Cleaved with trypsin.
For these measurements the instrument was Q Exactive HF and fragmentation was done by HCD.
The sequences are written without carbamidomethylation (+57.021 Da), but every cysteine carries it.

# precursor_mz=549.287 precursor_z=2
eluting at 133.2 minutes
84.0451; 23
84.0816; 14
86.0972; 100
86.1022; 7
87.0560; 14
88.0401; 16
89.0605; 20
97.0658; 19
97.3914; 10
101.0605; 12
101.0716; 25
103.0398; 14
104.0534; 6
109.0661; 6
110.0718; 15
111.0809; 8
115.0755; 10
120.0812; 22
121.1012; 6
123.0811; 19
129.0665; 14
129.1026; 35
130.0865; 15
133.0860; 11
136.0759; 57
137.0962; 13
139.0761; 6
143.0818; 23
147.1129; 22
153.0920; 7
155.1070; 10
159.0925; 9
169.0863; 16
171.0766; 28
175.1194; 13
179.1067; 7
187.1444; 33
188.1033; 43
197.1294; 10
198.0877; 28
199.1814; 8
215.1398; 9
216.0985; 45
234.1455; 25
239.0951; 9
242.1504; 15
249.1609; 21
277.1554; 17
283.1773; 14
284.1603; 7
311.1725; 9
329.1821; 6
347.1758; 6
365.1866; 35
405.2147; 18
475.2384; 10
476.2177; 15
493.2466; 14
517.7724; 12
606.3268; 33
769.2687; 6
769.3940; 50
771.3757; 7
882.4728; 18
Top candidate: NTLYLQMSK
Reliability: almost certain
Mods: none
Chemical formula: C48H80N12O15S
Backbone bonds with an ion: 7 of 8
Neutral mass: 1096.559 Da
Order taken from the database: N1-T2
Peak identities:
84.0451; 23 Q-17 immonium
84.0816; 14 K-17 immonium
86.0972; 100 L/I immonium
86.1022; 7 none
87.0560; 14 a1
88.0401; 16 none
89.0605; 20 none
97.0658; 19 none
97.3914; 10 none
101.0605; 12 none
101.0716; 25 Q immonium
103.0398; 14 none
104.0534; 6 M immonium
109.0661; 6 none
110.0718; 15 none
111.0809; 8 none
115.0755; 10 none
120.0812; 22 none
121.1012; 6 none
123.0811; 19 none
129.0665; 14 none
129.1026; 35 y1-18
130.0865; 15 y1-17
133.0860; 11 none
136.0759; 57 Y immonium
137.0962; 13 none
139.0761; 6 none
143.0818; 23 none
147.1129; 22 y1
153.0920; 7 none
155.1070; 10 none
159.0925; 9 none
169.0863; 16 none
171.0766; 28 none
175.1194; 13 none
179.1067; 7 none
187.1444; 33 TL-28 internal
188.1033; 43 a2
197.1294; 10 TL-18 internal
198.0877; 28 b2-18
199.1814; 8 none
215.1398; 9 TL internal
216.0985; 45 b2
234.1455; 25 y2
239.0951; 9 none
242.1504; 15 LQ internal
249.1609; 21 LY-28 internal
277.1554; 17 LY internal
283.1773; 14 none
284.1603; 7 none
311.1725; 9 b3-18
329.1821; 6 b3
347.1758; 6 y3-18
365.1866; 35 y3
405.2147; 18 YLQ internal
475.2384; 10 y4-18
476.2177; 15 y4-17
493.2466; 14 y4
517.7724; 12 none
606.3268; 33 y5
769.2687; 6 none
769.3940; 50 y6
771.3757; 7 none
882.4728; 18 y7